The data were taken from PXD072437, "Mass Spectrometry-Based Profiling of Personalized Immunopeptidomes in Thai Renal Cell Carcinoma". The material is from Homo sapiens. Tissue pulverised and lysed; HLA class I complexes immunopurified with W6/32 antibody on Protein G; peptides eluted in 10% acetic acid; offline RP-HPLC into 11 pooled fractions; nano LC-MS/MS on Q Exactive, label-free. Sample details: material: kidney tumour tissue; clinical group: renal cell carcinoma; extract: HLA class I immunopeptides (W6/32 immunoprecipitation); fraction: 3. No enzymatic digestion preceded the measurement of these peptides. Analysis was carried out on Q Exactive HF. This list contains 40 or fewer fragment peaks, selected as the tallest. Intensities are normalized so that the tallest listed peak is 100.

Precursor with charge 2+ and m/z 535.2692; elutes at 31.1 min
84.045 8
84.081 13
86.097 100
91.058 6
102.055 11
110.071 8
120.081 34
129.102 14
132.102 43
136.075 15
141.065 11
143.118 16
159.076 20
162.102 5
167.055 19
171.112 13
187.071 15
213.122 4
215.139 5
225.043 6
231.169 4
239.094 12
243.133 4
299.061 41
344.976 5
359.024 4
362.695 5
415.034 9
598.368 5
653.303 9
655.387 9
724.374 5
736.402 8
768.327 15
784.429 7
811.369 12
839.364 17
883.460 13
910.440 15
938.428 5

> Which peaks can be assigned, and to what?
84.045,immonium E-H2O
86.097,immonium L/I
102.055,immonium E
120.081,immonium F
132.102,y1+
136.075,immonium Y
143.118,int AV-CO
159.076,a2+
171.112,int AV
187.071,b2+
231.169,y2+
653.303,b5+
736.402,y6+
768.327,b6+
811.369,a7+
839.364,b7+
883.460,y7+
910.440,a8+
938.428,b8+

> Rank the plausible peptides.
GEFYRDAVL 0.99